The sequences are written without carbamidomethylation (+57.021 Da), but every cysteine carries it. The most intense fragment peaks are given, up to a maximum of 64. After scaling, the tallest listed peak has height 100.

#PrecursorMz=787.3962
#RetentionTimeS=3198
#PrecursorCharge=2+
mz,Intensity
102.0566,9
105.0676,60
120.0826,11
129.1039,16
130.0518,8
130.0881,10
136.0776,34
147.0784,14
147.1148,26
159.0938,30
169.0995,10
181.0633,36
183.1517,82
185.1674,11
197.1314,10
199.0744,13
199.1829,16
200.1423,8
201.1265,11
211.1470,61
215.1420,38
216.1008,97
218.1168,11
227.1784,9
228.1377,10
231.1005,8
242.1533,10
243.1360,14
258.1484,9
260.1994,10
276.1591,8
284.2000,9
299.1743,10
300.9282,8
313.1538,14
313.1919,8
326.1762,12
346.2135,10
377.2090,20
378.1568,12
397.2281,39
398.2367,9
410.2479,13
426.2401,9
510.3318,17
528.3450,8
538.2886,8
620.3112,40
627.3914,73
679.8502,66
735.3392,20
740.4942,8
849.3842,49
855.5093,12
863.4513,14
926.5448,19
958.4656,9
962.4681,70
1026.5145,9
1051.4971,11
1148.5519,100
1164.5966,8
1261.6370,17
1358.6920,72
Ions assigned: 1148.5519 is y9, 216.1008 is b2, 183.1517 is int PL-CO, 1358.6920 is y11, 962.4681 is y8, 679.8502 is y11^2, 211.1470 is int PL, 849.3842 is y7, 620.3112 is y5, 397.2281 is int PLW, 159.0938 is imm. W, 147.1148 is y1, 735.3392 is y6, 377.2090 is y3, 1261.6370 is y10, 129.1039 is y1-H2O, 313.1538 is b3, 199.0744 is b2-NH3, 130.0881 is y1-NH3, 228.1377 is int LN, 426.2401 is b4, 258.1484 is y2-H2O, 102.0566 is imm. E, 276.1591 is y2, 200.1423 is int LN-CO, 231.1005 is int TE
Top candidate: SQPLWLNDGWTEK
Conf.: 0.99
PTMs: none
Chemical formula: C72H104N18O22
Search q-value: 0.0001
Protein's organism: Carnobacterium maltaromaticum

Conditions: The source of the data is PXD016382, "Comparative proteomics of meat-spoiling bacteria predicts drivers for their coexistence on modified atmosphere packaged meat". Experimental condition: material: bacterial cells; medium: meat simulation medium; time: exponential growth phase. The digest was prepared with trypsin. Note that the data were acquired on Q Exactive HF-X with HCD fragmentation.